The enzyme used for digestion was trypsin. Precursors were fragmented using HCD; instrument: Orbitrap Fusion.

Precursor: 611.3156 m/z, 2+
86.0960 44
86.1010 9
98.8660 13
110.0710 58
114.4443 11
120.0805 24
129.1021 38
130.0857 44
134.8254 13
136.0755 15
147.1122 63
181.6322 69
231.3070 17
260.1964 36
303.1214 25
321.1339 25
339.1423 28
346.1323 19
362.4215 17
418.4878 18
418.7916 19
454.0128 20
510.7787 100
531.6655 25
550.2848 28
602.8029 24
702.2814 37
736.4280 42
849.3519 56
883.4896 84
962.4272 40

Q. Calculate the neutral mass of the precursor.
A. It is 1220.617 Da, since (m/z − 1.00728) × 2 gives that value.

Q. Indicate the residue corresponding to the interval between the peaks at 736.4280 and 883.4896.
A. The separation is 147.0616, consistent with phenylalanine (F) at residue mass 147.0684.

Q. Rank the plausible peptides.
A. NSHFSEFLLK
Confidence in the match: 99%
Other possibilities: nothing close

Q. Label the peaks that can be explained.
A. 86.10 immonium L/I, 110.07 immonium H, 120.08 immonium F, 129.10 y1-H2O, 130.09 y1-NH3, 147.11 y1, 260.20 y2, 321.13 b3-H2O, 339.14 b3, 510.78 y8^2+, 602.80 parent-NH3^2+, 702.28 b6, 736.43 y6, 849.35 b7, 883.49 y7, 962.43 b8

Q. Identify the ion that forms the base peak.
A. m/z 510.7787 = y8^2+; the last 8 residues (HFSEFLLK), charge 2+.

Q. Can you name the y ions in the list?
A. y1, y2, y6, y7 and y8.

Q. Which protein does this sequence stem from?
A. Linoleate 9S-lipoxygenase 1 (LOX1, Q06327), residues 117 to 126 (other genes whose proteins hold it: 2).